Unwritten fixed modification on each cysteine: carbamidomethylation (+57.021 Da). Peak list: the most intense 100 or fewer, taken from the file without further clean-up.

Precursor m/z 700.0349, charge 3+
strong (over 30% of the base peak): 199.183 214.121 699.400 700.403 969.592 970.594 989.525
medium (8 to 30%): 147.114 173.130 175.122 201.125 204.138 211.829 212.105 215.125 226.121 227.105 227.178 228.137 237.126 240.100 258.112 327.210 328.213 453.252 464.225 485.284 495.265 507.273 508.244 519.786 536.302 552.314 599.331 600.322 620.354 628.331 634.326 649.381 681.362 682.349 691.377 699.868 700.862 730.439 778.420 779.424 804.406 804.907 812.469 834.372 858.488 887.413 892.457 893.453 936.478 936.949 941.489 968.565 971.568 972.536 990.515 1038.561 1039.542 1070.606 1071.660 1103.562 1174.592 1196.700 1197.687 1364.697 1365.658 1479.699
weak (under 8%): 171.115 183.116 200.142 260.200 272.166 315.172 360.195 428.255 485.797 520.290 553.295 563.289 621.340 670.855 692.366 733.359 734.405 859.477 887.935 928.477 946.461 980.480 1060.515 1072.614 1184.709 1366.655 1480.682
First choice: IITYKDPDNPEYLEFLK
Conf.: 90%
Chemical formula: C99H148N20O30; Theoretical neutral mass: 2097.0670 Da; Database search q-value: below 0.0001; Source protein: Atrial natriuretic peptide receptor 1 (NPR1, P16066); Position in protein: 311-327; Protein's organism: Homo sapiens; Neutral mass: 2097.083 Da; Order not fixed by the main ion series: T3-Y4, D8-N9
Annotated peaks: 147.114 = y1 | 199.183 = a2 | 204.138 = y3++ | 227.178 = b2 | 260.200 = y2 | 508.244 = TYKD internal | 519.786 = y8++ | 520.290 = y8++ iso1 | 536.302 = y4 | 634.326 = y10++ | 649.381 = y5 | 734.405 = b6 | 804.406 = y13++ | 804.907 = y13++ iso1 | 812.469 = y6 | 928.477 = b8-H2O | 936.478 = y15++ | 941.489 = y7 | 1038.561 = y8 | 1060.515 = b9 | 1364.697 = y11 | 1479.699 = y12

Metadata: Sample organism: Homo sapiens. Experimental condition: strain: HK-2; material: cells. Proteins were digested with trypsin. The peptide ions were fragmented by HCD; the mass spectrometer was Q Exactive.